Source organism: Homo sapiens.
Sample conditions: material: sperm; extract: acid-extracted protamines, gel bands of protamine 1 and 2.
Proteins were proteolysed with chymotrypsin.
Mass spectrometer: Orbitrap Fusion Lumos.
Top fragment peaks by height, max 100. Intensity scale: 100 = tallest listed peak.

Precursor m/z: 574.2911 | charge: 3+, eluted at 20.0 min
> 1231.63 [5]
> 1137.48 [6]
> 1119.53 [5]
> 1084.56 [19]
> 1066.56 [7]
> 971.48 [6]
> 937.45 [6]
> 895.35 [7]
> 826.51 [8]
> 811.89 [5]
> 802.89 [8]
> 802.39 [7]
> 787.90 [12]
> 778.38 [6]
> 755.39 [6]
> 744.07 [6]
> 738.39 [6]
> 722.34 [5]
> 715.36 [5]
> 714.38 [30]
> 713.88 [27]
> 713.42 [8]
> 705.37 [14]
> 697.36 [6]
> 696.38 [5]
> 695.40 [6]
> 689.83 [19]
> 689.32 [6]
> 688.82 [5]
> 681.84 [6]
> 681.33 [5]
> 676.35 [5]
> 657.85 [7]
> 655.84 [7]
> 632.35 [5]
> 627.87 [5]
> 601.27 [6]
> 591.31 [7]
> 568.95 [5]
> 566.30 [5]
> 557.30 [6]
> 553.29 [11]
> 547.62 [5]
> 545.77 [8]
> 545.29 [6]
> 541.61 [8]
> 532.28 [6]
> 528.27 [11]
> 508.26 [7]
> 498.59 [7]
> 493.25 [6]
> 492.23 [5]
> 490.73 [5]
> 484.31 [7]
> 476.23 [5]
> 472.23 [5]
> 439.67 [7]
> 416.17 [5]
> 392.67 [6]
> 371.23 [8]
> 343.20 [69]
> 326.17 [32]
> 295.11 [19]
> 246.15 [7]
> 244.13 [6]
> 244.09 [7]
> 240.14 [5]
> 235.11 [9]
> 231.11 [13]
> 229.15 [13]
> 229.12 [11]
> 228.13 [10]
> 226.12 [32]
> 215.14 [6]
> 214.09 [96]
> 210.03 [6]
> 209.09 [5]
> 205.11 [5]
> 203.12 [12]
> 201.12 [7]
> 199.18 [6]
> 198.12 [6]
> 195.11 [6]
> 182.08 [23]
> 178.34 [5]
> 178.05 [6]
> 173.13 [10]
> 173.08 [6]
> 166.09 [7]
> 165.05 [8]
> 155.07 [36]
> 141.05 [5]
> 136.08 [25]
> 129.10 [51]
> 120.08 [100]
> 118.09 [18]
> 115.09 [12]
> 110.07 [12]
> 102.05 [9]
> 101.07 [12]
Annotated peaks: 118.09: y1 +V; 246.15: y2 +Q; 343.20: y3 +P; 713.42: y6 +EKL; 826.51: y7 +L; 713.88: y13++; 295.11: b2 +FM[+15.9949]; 895.35: b8; 1137.48: b10 +LE; 689.83: b12++ +KL; 802.39: b14++ +PQ; 228.13: y2-H2O; 229.12: y2-NH3; 326.17: y3-NH3; 695.40: y6-H2O; 696.38: y6-NH3; 676.35: y12-H2O++; 705.37: y13-NH3++; 778.38: y14-H2O++; 231.11: b2-CH4SO; 439.67: b8-NH3++; 681.33: b12-NH3++; 371.23: int(LEK); 484.31: int(LEKL); 101.07: imm. Q; 102.05: imm. E; 120.08: imm. F; 714.38: y13++ M+1; 802.89: b14++ M+1
Potential peptides:
- FM[+15.9949]GDKDGQLEKLPQV, 0.99
Chemical formula: C75H121N19O25S
Calculated monoisotopic mass: 1719.8502 Da
Precursor error: +0.8 ppm
Explained intensity: 40%
Bonds covered: 7 of 14
Protein's organism: Homo sapiens
Order taken from the database: F1-M2, G3-Q8, K11-L12